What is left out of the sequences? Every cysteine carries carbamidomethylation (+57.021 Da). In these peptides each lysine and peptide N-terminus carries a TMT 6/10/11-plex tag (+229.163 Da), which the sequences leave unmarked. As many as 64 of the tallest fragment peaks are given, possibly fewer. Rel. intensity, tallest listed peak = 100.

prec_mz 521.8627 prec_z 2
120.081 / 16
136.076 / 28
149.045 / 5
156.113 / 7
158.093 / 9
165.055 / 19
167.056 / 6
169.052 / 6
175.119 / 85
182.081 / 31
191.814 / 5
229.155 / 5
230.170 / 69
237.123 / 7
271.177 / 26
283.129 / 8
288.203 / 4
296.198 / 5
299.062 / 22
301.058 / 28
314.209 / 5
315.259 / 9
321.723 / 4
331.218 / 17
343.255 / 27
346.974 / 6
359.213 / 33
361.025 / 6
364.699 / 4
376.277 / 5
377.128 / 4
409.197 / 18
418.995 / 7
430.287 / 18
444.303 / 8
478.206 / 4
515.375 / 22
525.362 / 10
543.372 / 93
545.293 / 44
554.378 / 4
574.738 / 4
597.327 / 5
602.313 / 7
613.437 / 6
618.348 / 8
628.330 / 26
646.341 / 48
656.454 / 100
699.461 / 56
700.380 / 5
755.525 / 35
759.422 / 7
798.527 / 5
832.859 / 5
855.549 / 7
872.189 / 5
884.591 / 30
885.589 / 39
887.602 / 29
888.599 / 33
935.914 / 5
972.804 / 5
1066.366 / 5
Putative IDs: {"LSLLVLR": 0.95}
Modifications: only the fixed ones | Theoretical neutral mass: 1041.7113 Da | Bond coverage: 6 of 6 | Protein: Tight junction protein ZO-3 (TJP3, O95049) | Order taken from the database: none
Peak labels: 158.09 y1-NH3; 175.12 y1; 230.17 cleaved tag; 271.18 y2-NH3; 288.20 y2; 296.20 internal-SLL-H2O; 314.21 internal-SLL; 315.26 a1; 343.26 b1; 430.29 b2; 515.38 a3; 525.36 b3-H2O; 543.37 b3; 613.44 y5; 656.45 b4; 755.53 b5

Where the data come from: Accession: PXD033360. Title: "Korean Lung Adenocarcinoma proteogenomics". The sample was prepared from Homo sapiens. Experimental condition: material: lung tissue; clinical group: never-smoker lung adenocarcinoma without EGFR or ALK alteration; extract: tryptic peptides, high-pH reversed-phase fraction, global proteome; fraction: 12. Digest: trypsin. Instrument used: Q Exactive. Fragmentation used: HCD.